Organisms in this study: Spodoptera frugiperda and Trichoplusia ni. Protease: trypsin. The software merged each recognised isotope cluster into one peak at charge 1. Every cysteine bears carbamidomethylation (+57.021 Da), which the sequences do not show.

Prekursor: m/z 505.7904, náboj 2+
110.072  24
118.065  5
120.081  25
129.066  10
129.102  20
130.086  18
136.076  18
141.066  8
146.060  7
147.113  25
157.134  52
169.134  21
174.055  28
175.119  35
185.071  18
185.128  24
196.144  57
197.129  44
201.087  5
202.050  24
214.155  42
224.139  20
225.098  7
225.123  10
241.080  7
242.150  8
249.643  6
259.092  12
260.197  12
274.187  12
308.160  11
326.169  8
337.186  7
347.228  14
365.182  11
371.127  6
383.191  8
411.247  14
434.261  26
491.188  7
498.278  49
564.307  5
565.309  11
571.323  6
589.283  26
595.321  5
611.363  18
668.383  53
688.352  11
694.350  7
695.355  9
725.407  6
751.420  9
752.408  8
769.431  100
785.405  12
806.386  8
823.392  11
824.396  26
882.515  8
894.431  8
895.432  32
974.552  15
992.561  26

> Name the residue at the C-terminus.
R = arginine.

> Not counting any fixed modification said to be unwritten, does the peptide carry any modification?
None to report.

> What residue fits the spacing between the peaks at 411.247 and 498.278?
Spacing 87.031 -> serine (S), residue mass 87.032.

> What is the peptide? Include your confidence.
QLTGLSHVR
Conf.: 0.99

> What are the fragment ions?
mz,ion
110.07,Imm-H
175.12,y1
214.16,a2
224.14,b2-H2O
225.12,b2-NH3
242.15,b2
249.64,y4^2+
274.19,y2
326.17,b3-NH3
383.19,b4-NH3
411.25,y3
498.28,y4
611.36,y5
668.38,y6
751.42,y7-H2O
752.41,y7-NH3
769.43,y7
882.52,y8

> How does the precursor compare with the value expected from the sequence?
Calculated m/z: 505.7907; error: -0.6 ppm.

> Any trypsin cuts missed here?
No, none.

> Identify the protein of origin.
NIF3-like protein 1 (LOC118266746, A0A9R0E5K9, Spodoptera frugiperda), residues 189 to 197.

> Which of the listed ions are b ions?
b2.